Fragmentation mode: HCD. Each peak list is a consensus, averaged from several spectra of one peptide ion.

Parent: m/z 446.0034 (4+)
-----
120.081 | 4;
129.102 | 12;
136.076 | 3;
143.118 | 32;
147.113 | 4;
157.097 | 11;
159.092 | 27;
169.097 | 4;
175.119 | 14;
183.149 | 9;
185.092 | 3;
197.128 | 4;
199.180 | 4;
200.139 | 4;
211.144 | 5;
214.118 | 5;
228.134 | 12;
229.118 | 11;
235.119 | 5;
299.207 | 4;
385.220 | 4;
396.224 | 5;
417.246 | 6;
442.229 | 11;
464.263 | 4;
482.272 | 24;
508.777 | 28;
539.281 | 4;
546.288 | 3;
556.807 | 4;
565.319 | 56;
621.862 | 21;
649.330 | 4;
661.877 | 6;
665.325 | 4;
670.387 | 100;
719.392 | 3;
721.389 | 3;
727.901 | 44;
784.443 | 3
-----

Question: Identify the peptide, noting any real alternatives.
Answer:
  VGGIDPLIGREKELER 99%

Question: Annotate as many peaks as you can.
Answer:
* 129.102 = a2
* 157.097 = b2
* 175.119 = y1
* 183.149 = int(PL-28)
* 211.144 = int(PL)
* 214.118 = b3
* 228.134 = int(GGI)
* 229.118 = int(ID)
* 417.246 = y3
* 442.229 = b5
* 508.777 = y8^2
* 539.281 = b6
* 546.288 = y4
* 556.807 = y9-17^2
* 565.319 = y9^2
* 621.862 = y10^2
* 661.877 = y11-17^2
* 670.387 = y11^2
* 719.392 = y12-17^2
* 727.901 = y12^2
* 784.443 = y13^2

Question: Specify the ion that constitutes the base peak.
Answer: m/z 670.387 is assigned as y11^2, that is, the last 11 residues (PLIGREKELER), charge 2+.

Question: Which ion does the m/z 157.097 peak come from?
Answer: m/z: 157.097 | Ion: b2 | Description: the first 2 residues (VG), charge 1+